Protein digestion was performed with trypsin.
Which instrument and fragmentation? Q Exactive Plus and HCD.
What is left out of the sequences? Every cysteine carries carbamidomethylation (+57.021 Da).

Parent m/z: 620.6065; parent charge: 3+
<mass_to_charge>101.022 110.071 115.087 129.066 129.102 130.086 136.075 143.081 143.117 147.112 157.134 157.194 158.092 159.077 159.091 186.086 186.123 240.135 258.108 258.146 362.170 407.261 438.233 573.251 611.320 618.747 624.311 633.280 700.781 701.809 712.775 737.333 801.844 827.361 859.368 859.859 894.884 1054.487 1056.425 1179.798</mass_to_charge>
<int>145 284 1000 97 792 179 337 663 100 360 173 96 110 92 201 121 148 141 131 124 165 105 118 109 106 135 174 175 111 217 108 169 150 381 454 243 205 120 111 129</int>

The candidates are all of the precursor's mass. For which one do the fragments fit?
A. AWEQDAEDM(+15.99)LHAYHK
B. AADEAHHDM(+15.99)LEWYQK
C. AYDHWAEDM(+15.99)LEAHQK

AADEAHHDM(+15.99)LEWYQK, option B. b and y ions matched: 4 for A, 12 for B and 2 for C.

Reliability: 99%
Peaks accounted for:
147.112 y1+
438.233 y3+
624.311 y4+
633.280 y9++
701.809 y10++
737.333 y11++
801.844 y12++
859.368 y13++
894.884 y14++
143.081 b2+
258.108 b3+
618.747 b11++
129.102 y1-H2O+
130.086 y1-NH3+
258.146 y2-NH3+
827.361 y13-CH4SO++
115.087 a2+
110.071 Imm-H
136.075 Imm-Y
159.091 Imm-W